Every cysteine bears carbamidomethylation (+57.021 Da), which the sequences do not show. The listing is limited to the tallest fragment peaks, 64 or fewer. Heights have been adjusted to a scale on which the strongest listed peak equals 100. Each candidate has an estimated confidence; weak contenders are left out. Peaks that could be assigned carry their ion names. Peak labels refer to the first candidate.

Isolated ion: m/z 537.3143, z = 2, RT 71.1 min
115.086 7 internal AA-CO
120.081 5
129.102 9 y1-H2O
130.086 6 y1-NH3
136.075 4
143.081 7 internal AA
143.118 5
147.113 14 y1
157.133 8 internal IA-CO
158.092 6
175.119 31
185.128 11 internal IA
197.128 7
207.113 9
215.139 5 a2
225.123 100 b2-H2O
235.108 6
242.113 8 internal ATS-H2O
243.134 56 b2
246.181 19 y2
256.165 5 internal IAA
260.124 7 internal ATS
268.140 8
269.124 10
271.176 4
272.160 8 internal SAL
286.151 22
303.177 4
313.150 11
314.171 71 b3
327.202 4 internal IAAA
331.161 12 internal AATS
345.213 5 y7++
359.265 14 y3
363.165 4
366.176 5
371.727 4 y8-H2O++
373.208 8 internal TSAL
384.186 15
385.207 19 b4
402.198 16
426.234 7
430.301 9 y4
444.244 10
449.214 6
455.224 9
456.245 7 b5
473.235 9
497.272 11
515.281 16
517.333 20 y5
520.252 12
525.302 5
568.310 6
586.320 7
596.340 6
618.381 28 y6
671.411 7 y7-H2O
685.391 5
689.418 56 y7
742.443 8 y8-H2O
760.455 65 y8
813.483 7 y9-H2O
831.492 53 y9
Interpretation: [Acetyl]-SIAAATSALVK (high)
Mods: acetylation on the N-terminus
Calculated monoisotopic mass: 1072.6128 Da
Intensity explained: 70%
Backbone bonds with an ion: 9 of 10
Stretches of unproven order: S1-I2

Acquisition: The sample was taken from Homo sapiens. Protease for the digest: trypsin. Fragmentation mode: HCD.